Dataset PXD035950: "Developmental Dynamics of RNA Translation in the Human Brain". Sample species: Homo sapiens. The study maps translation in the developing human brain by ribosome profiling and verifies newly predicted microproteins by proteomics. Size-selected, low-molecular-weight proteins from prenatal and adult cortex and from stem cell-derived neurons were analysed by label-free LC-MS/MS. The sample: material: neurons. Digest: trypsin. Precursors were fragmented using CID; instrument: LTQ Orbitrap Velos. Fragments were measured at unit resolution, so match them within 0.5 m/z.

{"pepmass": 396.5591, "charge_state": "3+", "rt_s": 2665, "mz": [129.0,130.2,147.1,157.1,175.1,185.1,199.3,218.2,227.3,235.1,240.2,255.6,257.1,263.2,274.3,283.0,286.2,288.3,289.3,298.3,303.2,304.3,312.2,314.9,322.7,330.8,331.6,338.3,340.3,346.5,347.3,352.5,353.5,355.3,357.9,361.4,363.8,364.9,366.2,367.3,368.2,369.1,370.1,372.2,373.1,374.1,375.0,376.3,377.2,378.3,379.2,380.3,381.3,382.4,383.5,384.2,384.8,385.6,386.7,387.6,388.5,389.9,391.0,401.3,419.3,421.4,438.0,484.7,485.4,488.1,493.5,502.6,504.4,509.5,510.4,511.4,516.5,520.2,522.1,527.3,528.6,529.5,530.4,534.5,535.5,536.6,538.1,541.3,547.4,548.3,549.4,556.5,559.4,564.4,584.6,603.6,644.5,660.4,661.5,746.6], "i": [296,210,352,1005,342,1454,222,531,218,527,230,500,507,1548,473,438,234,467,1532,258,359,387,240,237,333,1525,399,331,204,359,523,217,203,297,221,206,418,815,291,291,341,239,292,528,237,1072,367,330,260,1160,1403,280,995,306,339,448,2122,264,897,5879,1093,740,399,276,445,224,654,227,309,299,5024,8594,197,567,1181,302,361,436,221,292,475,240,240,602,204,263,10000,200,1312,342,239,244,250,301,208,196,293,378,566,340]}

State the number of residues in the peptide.
Residue count: 10.

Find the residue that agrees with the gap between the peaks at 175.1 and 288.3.
It works out to 113.2, which fits leucine or isoleucine (L/I) (residue mass 113.1).

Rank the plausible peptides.
LAEKTEDLIR
How sure: 0.99

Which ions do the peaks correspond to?
y9^2: 538.1
y8^2: 502.6
y8-H2O^2: 493.5
b5-H2O^2: 263.2
b2: 185.1
y6^2: 374.1
a2 or y1-H2O: 157.1
y6-H2O^2: 364.9
y2: 288.3
y1: 175.1
y3: 401.3